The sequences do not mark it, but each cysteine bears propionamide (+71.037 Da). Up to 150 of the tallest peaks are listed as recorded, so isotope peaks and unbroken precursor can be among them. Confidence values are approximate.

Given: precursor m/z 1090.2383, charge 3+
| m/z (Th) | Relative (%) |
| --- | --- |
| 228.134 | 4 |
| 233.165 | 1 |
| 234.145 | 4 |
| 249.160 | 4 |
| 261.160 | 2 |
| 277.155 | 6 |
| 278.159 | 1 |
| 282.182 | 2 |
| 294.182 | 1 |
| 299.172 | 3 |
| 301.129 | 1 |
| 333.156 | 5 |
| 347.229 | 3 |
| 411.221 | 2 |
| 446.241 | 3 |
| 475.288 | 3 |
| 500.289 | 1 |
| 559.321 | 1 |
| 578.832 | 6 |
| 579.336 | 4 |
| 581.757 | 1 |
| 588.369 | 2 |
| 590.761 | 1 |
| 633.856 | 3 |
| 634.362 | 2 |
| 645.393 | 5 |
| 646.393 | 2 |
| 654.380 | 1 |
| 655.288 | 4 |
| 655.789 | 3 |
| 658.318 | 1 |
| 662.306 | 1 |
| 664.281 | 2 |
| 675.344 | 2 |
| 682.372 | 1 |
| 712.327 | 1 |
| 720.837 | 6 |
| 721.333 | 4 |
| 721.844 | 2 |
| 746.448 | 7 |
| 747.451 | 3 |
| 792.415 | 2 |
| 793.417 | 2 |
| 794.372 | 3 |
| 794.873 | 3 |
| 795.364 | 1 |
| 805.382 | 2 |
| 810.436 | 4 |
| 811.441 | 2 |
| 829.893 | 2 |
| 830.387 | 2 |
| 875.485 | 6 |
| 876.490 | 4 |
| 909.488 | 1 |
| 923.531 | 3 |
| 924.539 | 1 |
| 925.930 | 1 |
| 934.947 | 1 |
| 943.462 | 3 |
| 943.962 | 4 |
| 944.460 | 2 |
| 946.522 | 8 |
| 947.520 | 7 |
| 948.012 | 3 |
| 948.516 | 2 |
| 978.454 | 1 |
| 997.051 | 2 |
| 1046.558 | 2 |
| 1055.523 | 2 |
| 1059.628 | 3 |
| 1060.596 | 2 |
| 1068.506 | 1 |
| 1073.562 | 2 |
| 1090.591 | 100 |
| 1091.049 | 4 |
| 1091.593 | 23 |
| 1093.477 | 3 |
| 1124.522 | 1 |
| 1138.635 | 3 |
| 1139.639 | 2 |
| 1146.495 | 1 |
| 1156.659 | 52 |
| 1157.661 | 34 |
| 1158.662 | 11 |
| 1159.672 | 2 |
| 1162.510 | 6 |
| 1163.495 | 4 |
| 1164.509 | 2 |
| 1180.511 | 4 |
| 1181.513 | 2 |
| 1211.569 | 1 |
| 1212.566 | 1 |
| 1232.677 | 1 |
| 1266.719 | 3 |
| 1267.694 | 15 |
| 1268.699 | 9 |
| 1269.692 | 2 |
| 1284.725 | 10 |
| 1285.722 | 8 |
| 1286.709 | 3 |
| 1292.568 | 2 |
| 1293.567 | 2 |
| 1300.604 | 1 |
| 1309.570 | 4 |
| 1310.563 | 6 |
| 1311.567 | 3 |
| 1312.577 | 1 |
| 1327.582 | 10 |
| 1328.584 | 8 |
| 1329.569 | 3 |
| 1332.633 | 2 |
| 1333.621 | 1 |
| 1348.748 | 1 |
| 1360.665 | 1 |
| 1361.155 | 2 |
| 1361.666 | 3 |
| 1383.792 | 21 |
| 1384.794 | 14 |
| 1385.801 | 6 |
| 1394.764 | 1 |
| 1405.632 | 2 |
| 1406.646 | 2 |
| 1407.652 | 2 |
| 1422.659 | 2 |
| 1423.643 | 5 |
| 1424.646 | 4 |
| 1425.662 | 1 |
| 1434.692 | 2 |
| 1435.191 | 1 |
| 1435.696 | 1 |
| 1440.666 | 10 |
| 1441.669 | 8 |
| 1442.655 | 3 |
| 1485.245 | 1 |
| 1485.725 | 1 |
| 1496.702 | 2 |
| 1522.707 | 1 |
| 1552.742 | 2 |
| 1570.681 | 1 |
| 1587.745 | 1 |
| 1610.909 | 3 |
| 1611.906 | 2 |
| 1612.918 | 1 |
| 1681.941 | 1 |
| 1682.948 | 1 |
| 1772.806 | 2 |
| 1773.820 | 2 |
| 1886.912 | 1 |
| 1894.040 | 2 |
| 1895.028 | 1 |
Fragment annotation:
228.13 → int(NI)
233.17 → int(FL-CO)
234.15 → y(2)
249.16 → a(2)
261.16 → int(FL)
277.16 → b(2)
278.16 → b(2) iso1
282.18 → int(PLA)
299.17 → int(ANI)
333.16 → int(FAN)
347.23 → y(3)
411.22 → int(PLAE)
446.24 → int(LFAN)
475.29 → y(4)
578.83 → y(11)++
579.34 → y(11)++ iso1
588.37 → y(5)
633.86 → y(12)-H2O++
634.36 → y(12)-H2O++ iso1
645.39 → y(6)
646.39 → y(6) iso1
658.32 → b(6)-NH3
675.34 → b(6)
746.45 → y(7)
747.45 → y(7) iso1
875.49 → y(8)
876.49 → y(8) iso1
946.52 → y(9)
947.52 → y(9) iso1
948.52 → y(9) iso2
978.45 → b(9)
1093.48 → b(10)
1156.66 → y(11)
1157.66 → y(11) iso1
1158.66 → y(11) iso2
1159.67 → y(11) iso3
1162.51 → b(11)-H2O
1163.50 → b(11)-NH3
1180.51 → b(11)
1181.51 → b(11) iso1
1267.69 → y(12)-NH3
1268.70 → y(12)-NH3 iso1
1269.69 → y(12)-NH3 iso2
1284.73 → y(12)
1285.72 → y(12) iso1
1309.57 → b(12)-H2O
1310.56 → b(12)-NH3
1311.57 → b(12)-NH3 iso1
1312.58 → b(12)-NH3 iso2
1327.58 → b(12)
1328.58 → b(12) iso1
1383.79 → y(13)
1384.79 → y(13) iso1
1385.80 → y(13) iso2
1422.66 → b(13)-H2O
1423.64 → b(13)-NH3
1424.65 → b(13)-NH3 iso1
1440.67 → b(13)
1441.67 → b(13) iso1
1587.75 → b(14)
1610.91 → y(15)
1611.91 → y(15) iso1
1612.92 → y(15) iso2
1681.94 → y(16)
1682.95 → y(16) iso1
1772.81 → b(16)
1773.82 → b(16) iso1
First choice: YLLGNNSSEDSFLFANIVQPLAETGLQLSK
Confidence: almost certain
Lower-ranked matches: none
Modified residues: none
Explained intensity: 58%
Protein: Acyl-CoA dehydrogenase family member 11 (ACAD11, Q709F0)
Position in protein: 327-356
Species: Homo sapiens
Observed mass: 3267.693 Da
Order taken from the database: Y1-L2, L3-N6, S7-E9, P20-L21, S29-K30

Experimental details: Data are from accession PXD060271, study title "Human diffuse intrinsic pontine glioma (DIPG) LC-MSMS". Origin (species): Homo sapiens. Protease for the digest: trypsin. Acquisition details: instrument Q Exactive HF, fragmentation HCD.